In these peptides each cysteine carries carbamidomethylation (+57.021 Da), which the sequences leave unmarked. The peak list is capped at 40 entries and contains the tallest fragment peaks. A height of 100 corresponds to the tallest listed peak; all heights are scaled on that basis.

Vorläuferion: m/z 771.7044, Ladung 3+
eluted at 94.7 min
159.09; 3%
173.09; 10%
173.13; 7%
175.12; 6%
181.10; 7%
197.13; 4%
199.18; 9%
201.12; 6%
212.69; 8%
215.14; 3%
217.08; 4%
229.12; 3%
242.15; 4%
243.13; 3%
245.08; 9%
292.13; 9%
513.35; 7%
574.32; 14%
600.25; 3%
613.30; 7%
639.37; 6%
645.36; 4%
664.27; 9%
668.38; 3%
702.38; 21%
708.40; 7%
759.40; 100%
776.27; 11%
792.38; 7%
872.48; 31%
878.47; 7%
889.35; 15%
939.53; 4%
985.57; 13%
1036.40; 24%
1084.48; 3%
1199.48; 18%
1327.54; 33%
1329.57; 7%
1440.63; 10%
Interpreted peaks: 217.08 is a2; 242.15 is internal QL; 245.08 is b2; 292.13 is internal YQ; 574.32 is y5; 600.25 is b9²⁺; 645.36 is y6; 664.27 is b10²⁺; 702.38 is y7; 759.40 is y8; 776.27 is b6; 872.48 is y9; 889.35 is b7; 985.57 is y10; 1199.48 is b9; 1327.54 is b10; 1440.63 is b11
Top hit: DECSFHIFYQLLGGAGEQLK with an M+1 precursor
ID confidence: probable, 90%
PTMs: only the fixed ones | Organism: Homo sapiens | Measured neutral mass: 2312.091 Da (M+1 peak) | Order taken from the database: D1-E2, C3-H6, F8-Y9, G16-K20

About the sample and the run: Sample origin: Homo sapiens. Experimental condition: material: lung tissue; clinical group: lung adenocarcinoma tumor; method: nanoLC-MS/MS, Q Exactive Plus, data-dependent, label-free. Digestion enzyme: trypsin. Method used for fragmentation: HCD.